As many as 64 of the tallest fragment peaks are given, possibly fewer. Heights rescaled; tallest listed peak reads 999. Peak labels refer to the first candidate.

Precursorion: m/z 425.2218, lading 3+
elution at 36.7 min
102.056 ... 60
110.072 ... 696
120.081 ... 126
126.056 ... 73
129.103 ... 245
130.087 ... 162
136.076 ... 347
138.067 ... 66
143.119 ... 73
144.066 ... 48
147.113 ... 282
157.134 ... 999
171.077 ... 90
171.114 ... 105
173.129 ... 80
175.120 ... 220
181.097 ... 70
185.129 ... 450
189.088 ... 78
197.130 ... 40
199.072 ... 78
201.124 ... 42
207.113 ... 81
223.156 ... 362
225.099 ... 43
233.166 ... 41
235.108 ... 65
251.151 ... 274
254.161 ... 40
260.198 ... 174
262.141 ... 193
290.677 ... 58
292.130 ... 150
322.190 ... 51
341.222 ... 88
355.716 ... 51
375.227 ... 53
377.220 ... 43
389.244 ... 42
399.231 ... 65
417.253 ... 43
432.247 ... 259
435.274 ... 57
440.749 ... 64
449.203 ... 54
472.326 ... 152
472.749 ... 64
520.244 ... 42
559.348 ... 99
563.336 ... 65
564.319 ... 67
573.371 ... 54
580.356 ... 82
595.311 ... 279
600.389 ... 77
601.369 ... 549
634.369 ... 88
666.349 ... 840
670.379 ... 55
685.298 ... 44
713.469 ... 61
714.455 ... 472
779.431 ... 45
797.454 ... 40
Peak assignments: 147.113 [y1 +K], 260.198 [y2 +L], 389.244 [y3 +E], 355.716 [y6^2 +HAI], 797.454 [y7 +S], 399.231 [y7^2], 472.749 [y8^2 +M(ox)], 129.103 [y1-H2O], 130.087 [y1-NH3], 440.749 [y8-CH4SO^2], 199.072 [b2-H2O], 102.056 [a1], 189.088 [a2], 110.072 [imm. H]
Peptide: ESLM(ox)SHAIELK (99%)
Modified residues: oxidation on M4 | Molecular formula: C54H92N14O19S | Theoretical neutral mass: 1272.6384 Da | Backbone bonds with an ion: 6 of 10 | Organism: Homo sapiens | Stretches of unproven order: E1-L3, H6-I8

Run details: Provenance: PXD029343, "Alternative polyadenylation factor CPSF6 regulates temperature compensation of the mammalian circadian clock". Source species: Homo sapiens. Experimental condition: strain: U-2 OS; material: cells. The sample was digested using trypsin. Data were collected with HCD fragmentation on Q Exactive HF.